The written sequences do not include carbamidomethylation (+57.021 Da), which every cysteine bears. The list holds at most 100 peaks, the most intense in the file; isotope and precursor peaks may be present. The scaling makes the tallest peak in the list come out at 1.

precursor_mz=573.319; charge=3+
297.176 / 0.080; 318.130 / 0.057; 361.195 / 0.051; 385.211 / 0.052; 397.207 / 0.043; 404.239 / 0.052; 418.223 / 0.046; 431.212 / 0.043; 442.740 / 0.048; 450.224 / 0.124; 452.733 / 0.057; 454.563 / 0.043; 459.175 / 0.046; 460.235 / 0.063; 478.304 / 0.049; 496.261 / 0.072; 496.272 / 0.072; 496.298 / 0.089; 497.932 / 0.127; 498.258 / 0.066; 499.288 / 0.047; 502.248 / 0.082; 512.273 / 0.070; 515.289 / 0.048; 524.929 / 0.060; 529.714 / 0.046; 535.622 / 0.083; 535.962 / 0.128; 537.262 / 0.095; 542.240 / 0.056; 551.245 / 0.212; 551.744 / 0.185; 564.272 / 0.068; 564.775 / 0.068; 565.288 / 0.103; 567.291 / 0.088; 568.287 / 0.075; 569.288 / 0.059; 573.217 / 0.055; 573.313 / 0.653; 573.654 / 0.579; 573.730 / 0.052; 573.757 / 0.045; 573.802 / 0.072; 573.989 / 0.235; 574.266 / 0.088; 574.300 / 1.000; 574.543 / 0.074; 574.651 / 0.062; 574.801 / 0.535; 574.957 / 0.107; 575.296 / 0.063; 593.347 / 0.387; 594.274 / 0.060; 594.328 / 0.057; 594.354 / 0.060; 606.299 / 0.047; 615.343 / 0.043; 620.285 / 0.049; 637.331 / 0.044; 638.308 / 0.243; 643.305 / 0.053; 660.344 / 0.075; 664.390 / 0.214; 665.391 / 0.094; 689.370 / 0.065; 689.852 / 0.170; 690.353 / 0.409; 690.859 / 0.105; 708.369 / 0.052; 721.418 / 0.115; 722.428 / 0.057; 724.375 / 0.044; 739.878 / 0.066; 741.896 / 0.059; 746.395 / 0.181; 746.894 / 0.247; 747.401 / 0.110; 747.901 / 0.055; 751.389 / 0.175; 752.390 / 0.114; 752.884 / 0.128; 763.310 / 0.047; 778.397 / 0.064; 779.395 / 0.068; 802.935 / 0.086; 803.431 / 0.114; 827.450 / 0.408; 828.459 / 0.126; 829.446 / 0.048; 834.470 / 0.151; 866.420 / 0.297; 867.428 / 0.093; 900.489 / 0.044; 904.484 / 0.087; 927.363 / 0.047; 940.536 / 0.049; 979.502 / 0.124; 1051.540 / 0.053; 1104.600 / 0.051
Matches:
* LLIHEDIYDKFIAK - 0.90
Chemical formula: C82H128N18O22; Calculated monoisotopic mass: 1716.9451 Da; Explained intensity: 16%; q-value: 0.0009; Neutral mass: 1716.935 Da; Order not fixed by the main ion series: H4-D6, D9-K10, F11-K14
Assignments:
361.195 b_6++
442.740 y_7++
460.235 y_11+++
478.304 y_4
497.932 y_12+++
499.288 y_8++
535.622 y_13+++
535.962 y_13+++ M+1
689.852 y_11++
721.418 y_6
741.896 b_12-H2O++
746.395 y_12++
746.894 y_12++ M+1
747.401 y_12++ M+2
747.901 y_12++ M+3
802.935 y_13++
803.431 y_13++ M+1
834.470 b_7

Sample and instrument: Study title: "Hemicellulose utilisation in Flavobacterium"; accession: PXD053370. Organism of origin: Flavobacterium sp. F52. Sample details: strain: DSM2064 (UW101); material: whole cells; medium: minimal A medium with xyloglucan. Proteolysis was carried out with trypsin. Instrument used: Orbitrap Fusion.